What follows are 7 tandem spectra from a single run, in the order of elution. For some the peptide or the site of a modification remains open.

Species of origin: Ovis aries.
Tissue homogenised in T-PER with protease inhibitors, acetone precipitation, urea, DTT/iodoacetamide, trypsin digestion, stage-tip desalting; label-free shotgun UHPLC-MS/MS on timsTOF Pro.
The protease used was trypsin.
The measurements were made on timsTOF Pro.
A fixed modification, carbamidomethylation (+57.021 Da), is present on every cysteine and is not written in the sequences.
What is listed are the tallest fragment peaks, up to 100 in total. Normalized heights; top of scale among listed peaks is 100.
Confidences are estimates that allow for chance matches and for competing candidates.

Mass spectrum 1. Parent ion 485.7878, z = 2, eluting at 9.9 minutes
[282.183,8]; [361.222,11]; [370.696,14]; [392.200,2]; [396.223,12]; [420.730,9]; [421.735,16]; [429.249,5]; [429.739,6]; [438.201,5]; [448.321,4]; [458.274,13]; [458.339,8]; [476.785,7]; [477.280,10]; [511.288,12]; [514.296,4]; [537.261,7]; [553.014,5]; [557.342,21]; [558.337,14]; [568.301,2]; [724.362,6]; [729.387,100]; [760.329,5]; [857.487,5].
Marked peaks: y3 +SVR at 361.22, y4 +P at 458.27, y5 +V at 557.34, y7 +GD at 729.39, y8 +K at 857.49, y8^2+ at 429.25, y8-17^2+ at 420.73, b3-17 at 282.18, b4-18 at 396.22, precursor-18^2+ at 476.79, precursor-17^2+ at 477.28
Top candidate: IKGDVPSVR
Confidence: 0.99
Chemical formula: C42H75N13O13

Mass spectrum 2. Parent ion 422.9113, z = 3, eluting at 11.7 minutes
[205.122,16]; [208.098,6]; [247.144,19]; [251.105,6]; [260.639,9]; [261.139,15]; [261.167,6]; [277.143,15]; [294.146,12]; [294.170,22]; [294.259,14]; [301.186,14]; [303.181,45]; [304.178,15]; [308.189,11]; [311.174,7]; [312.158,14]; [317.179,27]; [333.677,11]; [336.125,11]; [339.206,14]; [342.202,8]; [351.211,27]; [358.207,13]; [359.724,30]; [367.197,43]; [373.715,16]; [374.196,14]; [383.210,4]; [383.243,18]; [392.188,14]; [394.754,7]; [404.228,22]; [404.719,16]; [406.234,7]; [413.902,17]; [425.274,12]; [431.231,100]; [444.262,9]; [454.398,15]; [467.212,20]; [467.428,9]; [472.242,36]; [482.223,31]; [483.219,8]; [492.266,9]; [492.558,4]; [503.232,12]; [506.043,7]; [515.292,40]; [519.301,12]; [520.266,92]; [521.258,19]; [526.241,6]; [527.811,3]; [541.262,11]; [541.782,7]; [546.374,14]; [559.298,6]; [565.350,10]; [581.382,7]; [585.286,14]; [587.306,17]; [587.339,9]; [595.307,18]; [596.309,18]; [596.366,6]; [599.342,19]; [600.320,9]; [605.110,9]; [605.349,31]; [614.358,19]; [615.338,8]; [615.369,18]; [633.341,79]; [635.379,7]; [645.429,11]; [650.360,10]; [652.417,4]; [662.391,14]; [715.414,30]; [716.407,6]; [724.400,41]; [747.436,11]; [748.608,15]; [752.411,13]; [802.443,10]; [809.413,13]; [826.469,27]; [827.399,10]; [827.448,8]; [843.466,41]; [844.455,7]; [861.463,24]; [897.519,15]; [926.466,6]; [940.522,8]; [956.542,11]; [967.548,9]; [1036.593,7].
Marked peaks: y4 at 515.29, y5 +V at 614.36, y6 +T at 715.41, y6^2+ at 358.21, y7 +Q at 843.47, y8 +L at 956.54, b4 at 311.17, y3-17 at 383.24, y9-17 at 1036.59
Top candidate: AAAPLQTVDRPK
Confidence: 0.90
Chemical formula: C55H95N17O17

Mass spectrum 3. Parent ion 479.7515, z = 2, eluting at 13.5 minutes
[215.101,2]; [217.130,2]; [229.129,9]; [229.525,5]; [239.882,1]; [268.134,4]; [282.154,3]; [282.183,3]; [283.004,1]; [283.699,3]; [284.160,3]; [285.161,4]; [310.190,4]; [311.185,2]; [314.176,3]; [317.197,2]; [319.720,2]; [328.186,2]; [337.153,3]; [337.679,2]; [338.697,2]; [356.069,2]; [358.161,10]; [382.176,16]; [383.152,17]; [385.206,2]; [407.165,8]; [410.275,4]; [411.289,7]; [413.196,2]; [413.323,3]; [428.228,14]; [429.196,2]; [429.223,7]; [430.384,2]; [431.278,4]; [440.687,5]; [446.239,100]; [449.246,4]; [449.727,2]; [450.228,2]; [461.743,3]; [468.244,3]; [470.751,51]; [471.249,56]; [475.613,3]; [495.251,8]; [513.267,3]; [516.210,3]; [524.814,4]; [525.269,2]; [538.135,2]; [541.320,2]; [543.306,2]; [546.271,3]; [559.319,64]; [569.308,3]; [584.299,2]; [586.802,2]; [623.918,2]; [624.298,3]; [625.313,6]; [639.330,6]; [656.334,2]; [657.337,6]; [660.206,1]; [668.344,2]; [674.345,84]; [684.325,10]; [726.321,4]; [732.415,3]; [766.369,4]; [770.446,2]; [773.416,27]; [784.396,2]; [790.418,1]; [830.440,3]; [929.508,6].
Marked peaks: y3 +AAR at 317.20, y4 +E at 446.24, y5 +I at 559.32, y6 +D at 674.35, y6^2+ at 337.68, y7 +V at 773.42, y8 +G at 830.44, b3 +QGV at 285.16, b5 +DI at 513.27, b8 +EAA at 784.40, y2-17 at 229.13, y4-18 at 428.23, y5-18 at 541.32, y6-18 at 656.33, b3-17 at 268.13, b4-18 at 382.18, b4-17 at 383.15, b5-18 at 495.25, b6-18 at 624.30, b8-18 at 766.37, precursor-18^2+ at 470.75, internal VDI at 328.19, internal DIE at 358.16, precursor-18^2+ isotope at 471.25
Top candidate: QGVDIEAAR
Confidence: 0.99
Chemical formula: C39H67N13O15

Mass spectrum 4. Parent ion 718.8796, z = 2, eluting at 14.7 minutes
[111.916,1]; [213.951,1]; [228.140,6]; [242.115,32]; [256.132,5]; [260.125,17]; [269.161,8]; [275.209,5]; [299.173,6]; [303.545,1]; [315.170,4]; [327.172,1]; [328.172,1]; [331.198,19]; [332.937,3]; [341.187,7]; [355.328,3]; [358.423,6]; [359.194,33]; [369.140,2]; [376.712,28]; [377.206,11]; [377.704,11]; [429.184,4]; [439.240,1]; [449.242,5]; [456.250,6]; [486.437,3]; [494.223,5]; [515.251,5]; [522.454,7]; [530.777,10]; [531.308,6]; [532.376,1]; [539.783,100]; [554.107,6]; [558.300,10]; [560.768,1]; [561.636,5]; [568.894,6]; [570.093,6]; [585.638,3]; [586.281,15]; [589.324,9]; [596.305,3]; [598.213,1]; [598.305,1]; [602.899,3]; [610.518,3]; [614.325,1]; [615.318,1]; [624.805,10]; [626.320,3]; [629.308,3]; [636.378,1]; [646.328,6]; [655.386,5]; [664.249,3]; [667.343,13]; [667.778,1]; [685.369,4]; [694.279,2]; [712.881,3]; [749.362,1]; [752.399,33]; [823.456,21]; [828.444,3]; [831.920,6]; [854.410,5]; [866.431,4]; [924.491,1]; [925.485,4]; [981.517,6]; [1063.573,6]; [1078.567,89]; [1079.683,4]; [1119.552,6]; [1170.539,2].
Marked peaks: y6 at 558.30, y8 +PP at 752.40, y8^2+ at 376.71, y9 +A at 823.46, y10 +T at 924.49, y11 +G at 981.52, y12^2+ +P at 539.78, y13^2+ +V at 589.32, b3 +STA at 260.13, b4 +V at 359.19, b5 +P at 456.25, b7 +GT at 614.33, b8 +A at 685.37, b13 at 1078.57, y12-18^2+ at 530.78, b3-18 at 242.12, b4-18 at 341.19, b7-18 at 596.31, b8-18 at 667.34, a4 at 331.20, internal PGT at 256.13
Top candidate: STAVPGTAPPAGAPSR
Confidence: 0.99
Chemical formula: C61H101N19O21

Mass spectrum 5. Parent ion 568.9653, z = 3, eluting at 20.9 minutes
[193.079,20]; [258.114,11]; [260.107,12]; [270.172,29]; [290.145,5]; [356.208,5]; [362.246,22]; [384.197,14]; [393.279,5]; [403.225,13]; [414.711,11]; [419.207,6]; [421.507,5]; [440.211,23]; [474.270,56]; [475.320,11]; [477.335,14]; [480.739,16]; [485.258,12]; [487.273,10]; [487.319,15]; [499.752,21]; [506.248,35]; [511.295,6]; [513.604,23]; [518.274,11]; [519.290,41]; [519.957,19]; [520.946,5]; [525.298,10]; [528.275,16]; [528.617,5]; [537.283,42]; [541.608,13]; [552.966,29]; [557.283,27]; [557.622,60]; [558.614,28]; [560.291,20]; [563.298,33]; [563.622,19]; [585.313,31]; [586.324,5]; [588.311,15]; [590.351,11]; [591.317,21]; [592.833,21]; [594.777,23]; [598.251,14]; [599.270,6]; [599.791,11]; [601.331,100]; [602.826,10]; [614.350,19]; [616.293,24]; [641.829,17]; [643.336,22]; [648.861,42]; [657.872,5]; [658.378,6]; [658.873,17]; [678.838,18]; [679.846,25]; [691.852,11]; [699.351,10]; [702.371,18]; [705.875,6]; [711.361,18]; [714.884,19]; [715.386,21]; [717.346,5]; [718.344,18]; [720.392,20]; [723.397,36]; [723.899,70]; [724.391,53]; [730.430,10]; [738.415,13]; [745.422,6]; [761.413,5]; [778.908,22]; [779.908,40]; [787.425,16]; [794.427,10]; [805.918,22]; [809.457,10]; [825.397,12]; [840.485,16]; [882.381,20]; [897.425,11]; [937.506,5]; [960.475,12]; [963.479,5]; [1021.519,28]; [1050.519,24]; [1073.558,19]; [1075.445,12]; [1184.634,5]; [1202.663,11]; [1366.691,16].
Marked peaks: y2 +DR at 290.15, y3 +L at 403.23, y4 +A at 474.27, y5 +N at 588.31, y6 +E at 717.35, y8 +DK at 960.48, y8^2+ at 480.74, y9 +L at 1073.56, y9^2+ at 537.28, y10^2+ +K at 601.33, y11^2+ +L at 657.87, y12^2+ +M at 723.40, y13^2+ +Q at 787.43, b2 +MQ at 260.11, b6 at 745.42, y6-18 at 699.35, y7-17^2+ at 414.71, y9-18^2+ at 528.28, y10-17 at 1184.63, y11-18^2+ at 648.86, y12-17^2+ at 714.88, y13-17^2+ at 778.91, precursor-17^3+ at 563.30, y11^2+ isotope at 658.38, y12-17^2+ isotope at 715.39
Top candidate: MQMLKLDKENALDR
Confidence: 0.50
Alternative assignments: MQMLKLDKENAIDR (0.50)
I/L variants: identical fragment masses.

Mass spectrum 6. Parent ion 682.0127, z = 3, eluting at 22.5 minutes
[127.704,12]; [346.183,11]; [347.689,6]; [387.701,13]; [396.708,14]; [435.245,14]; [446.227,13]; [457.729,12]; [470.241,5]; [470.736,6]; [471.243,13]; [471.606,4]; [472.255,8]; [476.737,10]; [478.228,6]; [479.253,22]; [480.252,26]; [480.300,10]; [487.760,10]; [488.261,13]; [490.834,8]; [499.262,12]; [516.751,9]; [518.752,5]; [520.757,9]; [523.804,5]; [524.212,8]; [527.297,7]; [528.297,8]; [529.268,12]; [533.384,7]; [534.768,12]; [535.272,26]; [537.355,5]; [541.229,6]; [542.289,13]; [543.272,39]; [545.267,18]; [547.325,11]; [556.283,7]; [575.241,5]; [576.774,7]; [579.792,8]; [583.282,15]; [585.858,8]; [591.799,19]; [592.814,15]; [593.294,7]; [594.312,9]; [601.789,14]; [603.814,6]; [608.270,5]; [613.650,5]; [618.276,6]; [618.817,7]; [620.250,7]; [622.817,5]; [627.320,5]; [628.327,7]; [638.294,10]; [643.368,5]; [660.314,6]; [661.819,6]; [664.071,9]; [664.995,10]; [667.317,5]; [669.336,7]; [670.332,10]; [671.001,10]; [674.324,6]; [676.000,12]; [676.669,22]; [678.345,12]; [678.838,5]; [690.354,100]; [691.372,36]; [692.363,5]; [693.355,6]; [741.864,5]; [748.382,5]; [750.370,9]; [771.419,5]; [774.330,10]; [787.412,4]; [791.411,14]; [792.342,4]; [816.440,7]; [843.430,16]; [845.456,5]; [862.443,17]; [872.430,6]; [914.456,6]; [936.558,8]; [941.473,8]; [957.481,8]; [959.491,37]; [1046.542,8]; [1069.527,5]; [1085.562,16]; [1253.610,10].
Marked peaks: y4 at 446.23, y5 +F at 593.29, y6 +P at 690.35, y7 +T at 791.41, y8 +A at 862.44, y9 +P at 959.49, y9^2+ at 480.25, y15^2+ at 750.37, y17^2+ +PF at 872.43, b9 at 843.43, b10 +N at 957.48, b11^2+ +Q at 543.27, b12^2+ +P at 591.80, b13 +A at 1253.61, b13^2+ at 627.32, y9-18 at 941.47, y9-18^2+ at 471.24, y10-18 at 1069.53, y10-18^2+ at 535.27, y15-17^2+ at 741.86, b5-18 at 527.30, b10-18^2+ at 470.24, b10-17^2+ at 470.74, b11-17^2+ at 534.77, b12-17^2+ at 583.28, b14-17^2+ at 669.34, precursor-18^3+ at 676.00
Top candidate: TAKPFPGSGNQPATPFSPSR
Confidence: 0.99
Chemical formula: C91H138N26O28

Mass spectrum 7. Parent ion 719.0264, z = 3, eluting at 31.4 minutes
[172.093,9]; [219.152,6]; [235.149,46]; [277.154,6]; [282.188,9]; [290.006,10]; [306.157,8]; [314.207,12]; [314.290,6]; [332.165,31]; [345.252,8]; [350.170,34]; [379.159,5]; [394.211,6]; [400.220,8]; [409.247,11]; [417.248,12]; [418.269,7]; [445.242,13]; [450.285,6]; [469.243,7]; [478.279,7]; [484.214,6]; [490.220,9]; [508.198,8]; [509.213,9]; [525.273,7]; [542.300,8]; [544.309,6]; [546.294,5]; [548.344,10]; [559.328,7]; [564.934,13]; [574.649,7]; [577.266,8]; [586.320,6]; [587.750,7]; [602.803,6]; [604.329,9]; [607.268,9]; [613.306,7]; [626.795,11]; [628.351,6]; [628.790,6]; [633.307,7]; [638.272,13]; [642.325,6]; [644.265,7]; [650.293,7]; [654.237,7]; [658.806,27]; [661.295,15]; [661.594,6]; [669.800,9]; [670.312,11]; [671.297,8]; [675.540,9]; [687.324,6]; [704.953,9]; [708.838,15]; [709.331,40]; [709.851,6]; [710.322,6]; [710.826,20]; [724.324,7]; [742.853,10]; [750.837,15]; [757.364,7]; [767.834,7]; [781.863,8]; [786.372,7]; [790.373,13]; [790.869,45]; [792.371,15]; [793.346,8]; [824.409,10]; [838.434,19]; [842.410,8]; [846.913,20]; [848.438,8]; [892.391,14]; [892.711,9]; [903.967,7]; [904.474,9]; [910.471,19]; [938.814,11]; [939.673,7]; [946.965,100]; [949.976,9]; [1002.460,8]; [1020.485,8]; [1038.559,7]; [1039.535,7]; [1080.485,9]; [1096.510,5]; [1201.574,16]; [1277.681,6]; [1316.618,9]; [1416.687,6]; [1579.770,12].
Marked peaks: y3 +YVK at 409.25, y7 at 838.43, y10 +YEA at 1201.57, y12 +TN at 1416.69, y12^2+ at 708.84, y13^2+ +Y at 790.37, y14^2+ +I at 846.91, y16^2+ +SL at 946.97, b3 +YVS at 350.17, y9-18 at 1020.49, y13-17^2+ at 781.86, b3-18 at 332.17, b4-18 at 445.24, internal SLI at 314.21
Top candidate: YVSLIYTNYEAGKEDYVK
Confidence: 0.90
Chemical formula: C100H147N21O32